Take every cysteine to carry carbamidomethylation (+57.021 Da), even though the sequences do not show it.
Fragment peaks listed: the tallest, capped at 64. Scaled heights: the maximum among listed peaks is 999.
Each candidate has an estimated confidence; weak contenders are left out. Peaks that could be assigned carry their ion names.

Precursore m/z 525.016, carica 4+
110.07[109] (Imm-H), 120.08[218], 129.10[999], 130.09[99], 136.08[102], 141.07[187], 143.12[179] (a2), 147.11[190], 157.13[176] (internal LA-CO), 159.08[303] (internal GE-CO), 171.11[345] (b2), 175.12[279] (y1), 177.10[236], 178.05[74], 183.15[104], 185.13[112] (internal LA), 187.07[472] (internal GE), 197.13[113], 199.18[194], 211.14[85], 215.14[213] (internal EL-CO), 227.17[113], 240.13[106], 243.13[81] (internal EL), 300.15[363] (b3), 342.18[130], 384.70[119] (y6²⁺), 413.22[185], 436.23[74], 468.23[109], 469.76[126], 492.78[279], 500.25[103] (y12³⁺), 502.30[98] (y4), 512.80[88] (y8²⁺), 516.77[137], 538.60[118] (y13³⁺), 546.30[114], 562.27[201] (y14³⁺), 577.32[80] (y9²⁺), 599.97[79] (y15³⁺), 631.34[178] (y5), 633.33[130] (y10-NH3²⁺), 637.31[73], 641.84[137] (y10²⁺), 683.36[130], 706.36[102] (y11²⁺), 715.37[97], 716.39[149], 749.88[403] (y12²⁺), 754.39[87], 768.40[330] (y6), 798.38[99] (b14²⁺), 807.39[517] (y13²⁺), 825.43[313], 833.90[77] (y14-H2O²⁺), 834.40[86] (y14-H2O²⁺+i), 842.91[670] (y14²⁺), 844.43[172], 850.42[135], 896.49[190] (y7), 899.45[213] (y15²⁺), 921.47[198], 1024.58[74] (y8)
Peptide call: LGELADSEEEKKHEEVVR [almost certain, 99%]
PTMs: none | Elemental formula: C88H145N25O34 | Calculated mass: 2096.0386 Da | Cleavages seen: 14 of 17

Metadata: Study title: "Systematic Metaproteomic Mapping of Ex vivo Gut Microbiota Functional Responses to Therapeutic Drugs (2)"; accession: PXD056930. Conditions of this sample: organism: human gut metagenome; material: feces (ex vivo cultured gut microbiota). The proteins had been digested by trypsin. Instrument: Orbitrap Exploris 480; fragmentation: HCD.